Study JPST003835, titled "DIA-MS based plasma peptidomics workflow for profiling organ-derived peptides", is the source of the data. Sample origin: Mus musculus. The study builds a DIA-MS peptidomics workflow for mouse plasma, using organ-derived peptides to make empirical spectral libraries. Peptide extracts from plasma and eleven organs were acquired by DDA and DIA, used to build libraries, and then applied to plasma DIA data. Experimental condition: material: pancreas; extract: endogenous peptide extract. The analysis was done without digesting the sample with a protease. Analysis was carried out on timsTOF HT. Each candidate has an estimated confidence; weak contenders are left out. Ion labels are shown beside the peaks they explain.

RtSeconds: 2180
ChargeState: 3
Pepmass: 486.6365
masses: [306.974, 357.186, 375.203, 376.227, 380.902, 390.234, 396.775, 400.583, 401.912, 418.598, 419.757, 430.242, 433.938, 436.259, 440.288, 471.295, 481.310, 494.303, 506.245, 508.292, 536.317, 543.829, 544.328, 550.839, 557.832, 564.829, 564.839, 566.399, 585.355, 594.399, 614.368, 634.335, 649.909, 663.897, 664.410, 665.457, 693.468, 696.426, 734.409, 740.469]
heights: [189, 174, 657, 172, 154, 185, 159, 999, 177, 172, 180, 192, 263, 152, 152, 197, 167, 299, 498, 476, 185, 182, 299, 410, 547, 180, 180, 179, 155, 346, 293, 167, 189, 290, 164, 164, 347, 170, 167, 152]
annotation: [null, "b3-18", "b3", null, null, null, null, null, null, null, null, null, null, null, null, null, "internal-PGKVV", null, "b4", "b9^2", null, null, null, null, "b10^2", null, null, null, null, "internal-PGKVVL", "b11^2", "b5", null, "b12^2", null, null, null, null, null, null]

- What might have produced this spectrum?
  (ac)-GKFMKPGKVVLVL (0.99)